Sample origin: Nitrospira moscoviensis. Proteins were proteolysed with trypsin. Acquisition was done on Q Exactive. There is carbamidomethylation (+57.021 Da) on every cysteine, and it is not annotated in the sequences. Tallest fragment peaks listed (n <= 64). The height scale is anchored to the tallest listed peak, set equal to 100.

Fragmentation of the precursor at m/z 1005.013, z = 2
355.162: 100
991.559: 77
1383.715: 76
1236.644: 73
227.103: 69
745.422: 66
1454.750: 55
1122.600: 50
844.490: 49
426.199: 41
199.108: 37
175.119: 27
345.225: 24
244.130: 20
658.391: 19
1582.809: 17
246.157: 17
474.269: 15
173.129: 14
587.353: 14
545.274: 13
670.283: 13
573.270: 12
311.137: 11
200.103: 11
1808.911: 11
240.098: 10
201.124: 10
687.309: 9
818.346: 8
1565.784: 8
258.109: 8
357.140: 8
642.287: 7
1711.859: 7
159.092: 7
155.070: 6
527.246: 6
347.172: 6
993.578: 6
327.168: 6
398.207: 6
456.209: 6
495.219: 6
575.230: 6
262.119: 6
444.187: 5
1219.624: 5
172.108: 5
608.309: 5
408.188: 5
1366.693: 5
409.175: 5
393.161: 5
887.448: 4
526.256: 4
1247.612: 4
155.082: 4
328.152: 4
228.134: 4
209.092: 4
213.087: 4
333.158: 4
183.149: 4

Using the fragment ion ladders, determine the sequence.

Precursor m/z 1005.013 at 2+ works out to 2008.011 Da neutral mass.

The y series is read from the C-terminus and starts from water plus a proton (19.018):
y1 175.119: +156.101 = R
y2 246.157: +71.038 = A
y3 345.225: +99.068 = V
y4 474.269: +129.044 = E
y5 587.353: +113.084 = L/I
y6 658.391: +71.038 = A
y7 745.422: +87.031 = S
y8 844.490: +99.068 = V
y9 991.559: +147.069 = F
y10 1122.600: +131.041 = M
y11 1236.644: +114.044 = N
y12 1383.715: +147.071 = F
y13 1454.750: +71.035 = A
y14 1582.809: +128.059 = Q
y15 1711.859: +129.050 = E
y16 1808.911: +97.052 = P
End of the y ladder to MH+: 200.11 = a mass that would fit L/I + S, or T + V

So far the sequence reads [200.11]PEQAFNMFVSALEVAR, with masses in place of the unread parts. Each L may be isoleucine.

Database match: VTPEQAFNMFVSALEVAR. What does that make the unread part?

VT accounts for the 200.11 gap (calc. 200.116).
Calculated mass 2008.009 Da; observed 2008.011 Da.

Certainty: 0.99
Peak labels: 172.108 = QA-CO internal; 173.129 = a2; 175.119 = y1; 199.108 = TP internal; 200.103 = QA internal; 201.124 = b2; 209.092 = PE-H2O internal; 227.103 = PE internal; 240.098 = EQ-H2O internal; 246.157 = y2; 258.109 = EQ internal; 262.119 = FN internal; 328.152 = TPE internal; 333.158 = AFN internal; 345.225 = y3; 347.172 = QAF internal; 355.162 = PEQ internal; 393.161 = FNM internal; 426.199 = PEQA internal; 456.209 = TPEQ internal; 474.269 = y4; 573.270 = PEQAF internal; 587.353 = y5; 608.309 = b6-H2O; 658.391 = y6; 687.309 = PEQAFN internal; 745.422 = y7; 844.490 = y8; 991.559 = y9; 1122.600 = y10; 1219.624 = y11-NH3; 1236.644 = y11; 1366.693 = y12-NH3; 1383.715 = y12; 1454.750 = y13; 1565.784 = y14-NH3; 1582.809 = y14; 1711.859 = y15; 1808.911 = y16